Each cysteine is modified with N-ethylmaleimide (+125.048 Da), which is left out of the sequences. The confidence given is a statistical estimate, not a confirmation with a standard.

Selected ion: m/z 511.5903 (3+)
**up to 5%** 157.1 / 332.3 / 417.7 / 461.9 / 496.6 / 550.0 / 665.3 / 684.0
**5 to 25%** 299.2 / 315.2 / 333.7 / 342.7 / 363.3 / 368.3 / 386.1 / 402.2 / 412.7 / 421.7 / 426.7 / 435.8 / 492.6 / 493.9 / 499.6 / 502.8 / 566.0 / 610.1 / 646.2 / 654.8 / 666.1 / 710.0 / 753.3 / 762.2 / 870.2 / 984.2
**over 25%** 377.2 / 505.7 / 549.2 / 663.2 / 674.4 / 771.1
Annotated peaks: 299.2 is b5^2+, 332.3 is y5^2+, 333.7 is b6-18^2+, 342.7 is b6^2+, 377.2 is b7-18^2+, 386.1 is b7^2+, 402.2 is y3, 426.7 is b8-18^2+, 435.8 is b8^2+, 492.6 is b9^2+, 505.7 is prec-18^3+, 549.2 is y4, 550.0 is y4 13C, 566.0 is b10^2+, 654.8 is y11^2+, 663.2 is y5, 666.1 is b6-18, 684.0 is b6, 753.3 is b7-18, 762.2 is y6, 771.1 is b7, 870.2 is b8, 984.2 is b9
ID: SHRDTSSVNFNIR
Probability: 99%
Runners-up: none
PTMs: none | Molecular formula: C63H101N23O22 | Matched intensity: 69% | Bonds covered: 7 of 12 | Neutral mass: 1531.749 Da | Stretches of unproven order: S1-H2, R3-T5, N11-R13

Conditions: Peptides were produced with trypsin as the protease. The fragmentation method was HCD, and the measurements were made on Orbitrap Fusion Lumos. Expect fragment mass errors of up to 0.5 m/z.